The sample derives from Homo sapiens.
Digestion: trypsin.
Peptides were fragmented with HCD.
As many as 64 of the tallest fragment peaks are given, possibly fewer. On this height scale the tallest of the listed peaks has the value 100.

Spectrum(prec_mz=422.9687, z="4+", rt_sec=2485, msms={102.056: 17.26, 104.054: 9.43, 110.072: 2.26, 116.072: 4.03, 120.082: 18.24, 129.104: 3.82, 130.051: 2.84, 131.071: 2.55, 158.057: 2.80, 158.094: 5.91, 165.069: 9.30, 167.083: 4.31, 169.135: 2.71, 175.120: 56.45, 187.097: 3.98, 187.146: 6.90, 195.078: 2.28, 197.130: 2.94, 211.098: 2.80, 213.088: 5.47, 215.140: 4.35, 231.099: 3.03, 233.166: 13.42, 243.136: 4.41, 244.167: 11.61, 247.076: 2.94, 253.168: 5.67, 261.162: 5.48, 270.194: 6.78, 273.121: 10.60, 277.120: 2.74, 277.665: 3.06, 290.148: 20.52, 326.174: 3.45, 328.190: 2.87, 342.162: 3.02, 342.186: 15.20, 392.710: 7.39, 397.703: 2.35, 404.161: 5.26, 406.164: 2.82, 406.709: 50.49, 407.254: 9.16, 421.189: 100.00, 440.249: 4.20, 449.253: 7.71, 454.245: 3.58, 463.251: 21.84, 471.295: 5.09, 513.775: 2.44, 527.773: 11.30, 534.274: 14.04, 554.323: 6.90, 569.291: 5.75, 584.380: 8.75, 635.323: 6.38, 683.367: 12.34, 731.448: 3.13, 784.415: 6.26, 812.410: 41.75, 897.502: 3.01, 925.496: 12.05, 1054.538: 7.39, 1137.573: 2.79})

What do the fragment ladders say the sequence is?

The precursor sits at m/z 422.9687 with charge 4+, so the neutral mass is 1687.846 Da.

y ions read from the C-terminal end; the starting point is water plus a proton (19.018):
y1 175.120: +156.102 = R
y2 290.148: +115.028 = D
y3 421.189: +131.041 = M
y4 534.274: +113.085 = L/I
y5 635.323: +101.049 = T
Step from the final y ion to the whole peptide (MH+): 1053.53 = a gap, left open

b series (read from the N-terminus; start 1.007, a proton):
b2 270.194: +269.187 = maybe L/I + R; order not shown
b3 407.254: +137.060 = H
b4 554.323: +147.069 = F
b5 683.367: +129.044 = E
b6 812.410: +129.043 = E
b7 925.496: +113.086 = L/I
b8 1054.538: +129.042 = E

Result: <gap 269.187>HFEELETLMDR, incomplete where a mass is shown. Any L could be I.

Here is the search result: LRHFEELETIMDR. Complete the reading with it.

269.187 Da is LR, whose residues add up to 269.185.
The whole peptide comes to 1687.835 Da, against 1687.846 measured.

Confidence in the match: confident
Peak identities:
- 102.056: immonium E
- 104.054: immonium M
- 110.072: immonium H
- 120.082: immonium F
- 158.094: y1-NH3
- 175.120: y1
- 187.146: int. TI-CO
- 197.130: int. TI-H2O
- 211.098: y3++
- 213.088: int. ET-H2O
- 215.140: int. TI
- 231.099: int. ET
- 243.136: int. EL
- 247.076: int. MD
- 253.168: b2-NH3
- 270.194: b2
- 273.121: y2-NH3
- 277.120: int. FE
- 277.665: b4++
- 290.148: y2
- 342.186: b5++
- 397.703: b6-H2O++
- 404.161: y3-NH3
- 406.164: int. FEE
- 406.709: b6++
- 407.254: b3
- 421.189: y3
- 454.245: b7-H2O++
- 463.251: b7++
- 527.773: b8++
- 534.274: y4
- 554.323: b4
- 569.291: b9-H2O++
- 635.323: y5
- 683.367: b5
- 784.415: a6
- 812.410: b6
- 897.502: a7
- 925.496: b7
- 1054.538: b8
- 1137.573: b9-H2O